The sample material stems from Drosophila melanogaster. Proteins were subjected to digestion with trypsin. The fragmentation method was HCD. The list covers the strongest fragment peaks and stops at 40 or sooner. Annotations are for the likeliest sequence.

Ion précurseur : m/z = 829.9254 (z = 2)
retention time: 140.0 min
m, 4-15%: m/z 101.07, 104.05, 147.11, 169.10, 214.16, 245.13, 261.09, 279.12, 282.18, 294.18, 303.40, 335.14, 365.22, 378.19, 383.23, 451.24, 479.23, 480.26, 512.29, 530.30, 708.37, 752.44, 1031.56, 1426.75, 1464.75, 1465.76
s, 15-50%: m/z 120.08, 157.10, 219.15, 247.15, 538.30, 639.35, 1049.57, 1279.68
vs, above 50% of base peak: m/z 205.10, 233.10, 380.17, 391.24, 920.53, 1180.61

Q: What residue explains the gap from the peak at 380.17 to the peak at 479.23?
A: They sit 99.06 apart, and that matches valine (V) (residue mass 99.07).

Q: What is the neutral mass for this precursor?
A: 1657.836 Da, obtained as 2 × (m/z − 1.00728).

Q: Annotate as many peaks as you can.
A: {"147.11": "y1 +K", "294.18": "y2 +F", "391.24": "y3 +P", "538.30": "y4 +F", "639.35": "y5 +T", "752.44": "y6 +I", "920.53": "y8 +PA", "1049.57": "y9 +E", "1180.61": "y10 +M", "1279.68": "y11 +V", "1426.75": "y12 +F", "233.10": "b2 +TM", "380.17": "b3 +F", "479.23": "b4 +V", "1031.56": "y9-H2O", "205.10": "a2", "451.24": "a4", "169.10": "internal PA", "219.15": "internal FV-CO", "245.13": "internal FP", "247.15": "internal FV", "261.09": "internal ME", "279.12": "internal MF", "282.18": "internal PAI", "378.19": "internal MFV", "383.23": "internal PAIT", "530.30": "internal PAITF", "104.05": "immonium M", "120.08": "immonium F"}

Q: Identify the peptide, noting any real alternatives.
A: TMFVMEPAITFPFK
Chance of being right: 0.99

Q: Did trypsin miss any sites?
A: Count: 0.

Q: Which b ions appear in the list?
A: b2, b3 and b4.

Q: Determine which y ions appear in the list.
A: y1, y2, y3, y4, y5, y6, y8, y9, y10, y11 and y12.